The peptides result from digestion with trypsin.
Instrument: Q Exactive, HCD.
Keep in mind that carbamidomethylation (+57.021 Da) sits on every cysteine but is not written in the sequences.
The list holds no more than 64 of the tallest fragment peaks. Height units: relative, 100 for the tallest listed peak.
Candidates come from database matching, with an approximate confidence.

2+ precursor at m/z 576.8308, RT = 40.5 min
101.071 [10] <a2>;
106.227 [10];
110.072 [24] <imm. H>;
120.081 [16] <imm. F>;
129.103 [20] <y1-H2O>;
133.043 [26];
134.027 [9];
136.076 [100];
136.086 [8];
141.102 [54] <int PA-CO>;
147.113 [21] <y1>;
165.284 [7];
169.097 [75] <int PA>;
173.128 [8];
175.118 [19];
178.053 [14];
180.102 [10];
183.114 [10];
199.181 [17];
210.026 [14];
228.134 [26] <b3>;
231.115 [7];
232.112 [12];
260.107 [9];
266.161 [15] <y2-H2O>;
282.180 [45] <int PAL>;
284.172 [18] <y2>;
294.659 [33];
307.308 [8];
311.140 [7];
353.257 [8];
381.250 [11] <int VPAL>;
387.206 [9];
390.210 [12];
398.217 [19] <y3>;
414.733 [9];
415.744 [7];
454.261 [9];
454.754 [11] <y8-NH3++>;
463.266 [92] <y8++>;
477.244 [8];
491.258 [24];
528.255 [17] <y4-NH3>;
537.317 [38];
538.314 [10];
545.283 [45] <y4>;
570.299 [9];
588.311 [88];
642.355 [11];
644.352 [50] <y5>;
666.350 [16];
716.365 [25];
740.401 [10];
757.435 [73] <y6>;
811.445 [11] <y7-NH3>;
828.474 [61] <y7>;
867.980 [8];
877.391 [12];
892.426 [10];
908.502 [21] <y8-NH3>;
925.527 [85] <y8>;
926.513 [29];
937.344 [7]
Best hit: AGVPALVFNHK (confident, 99%)
Molecular formula: C54H85N15O13
Monoisotopic mass: 1151.6451 Da
Error: +1.7 ppm
Backbone bonds with an ion: 8 of 10
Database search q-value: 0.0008
Observed mass: 1151.647 Da
Residues the ladder does not order: A1-V3